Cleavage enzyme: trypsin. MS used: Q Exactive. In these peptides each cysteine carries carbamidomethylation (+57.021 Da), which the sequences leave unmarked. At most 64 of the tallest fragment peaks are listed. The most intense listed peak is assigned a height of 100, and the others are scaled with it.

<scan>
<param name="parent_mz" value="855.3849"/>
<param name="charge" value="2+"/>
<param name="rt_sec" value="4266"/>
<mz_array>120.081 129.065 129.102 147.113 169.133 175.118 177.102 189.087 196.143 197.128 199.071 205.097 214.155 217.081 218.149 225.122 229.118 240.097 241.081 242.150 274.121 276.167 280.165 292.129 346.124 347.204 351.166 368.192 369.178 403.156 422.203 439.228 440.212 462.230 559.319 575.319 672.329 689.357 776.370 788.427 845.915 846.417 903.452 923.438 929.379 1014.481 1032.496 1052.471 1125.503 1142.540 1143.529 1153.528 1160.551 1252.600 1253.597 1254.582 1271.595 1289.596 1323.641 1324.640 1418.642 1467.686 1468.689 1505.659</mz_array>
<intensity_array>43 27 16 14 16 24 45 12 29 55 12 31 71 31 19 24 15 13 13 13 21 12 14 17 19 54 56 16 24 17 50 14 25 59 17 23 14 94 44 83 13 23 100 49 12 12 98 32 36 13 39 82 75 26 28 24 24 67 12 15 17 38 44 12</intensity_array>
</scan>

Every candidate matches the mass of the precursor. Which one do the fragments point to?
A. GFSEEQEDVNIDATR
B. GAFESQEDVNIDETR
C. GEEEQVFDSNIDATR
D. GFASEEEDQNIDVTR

A, that is, GFSEEQEDVNIDATR.

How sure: high
Fragment ions: y1 = 175.118, y2 = 276.167, y3 = 347.204, y4 = 462.230, y5 = 575.319, y6 = 689.357, y7 = 788.427, y8 = 903.452, y9 = 1032.496, y10 = 1160.551, y11 = 1289.596, y12 = 1418.642, y13 = 1505.659, b2 = 205.097, b3 = 292.129, y6-NH3 = 672.329, y9-H2O = 1014.481, y10-H2O = 1142.540, y10-NH3 = 1143.529, y11-H2O = 1271.595, b3-H2O = 274.121, a2 = 177.102, SE-CO internal = 189.087, SE-H2O internal = 199.071, SE internal = 217.081, ID internal = 229.118, SEE internal = 346.124, Imm-F = 120.081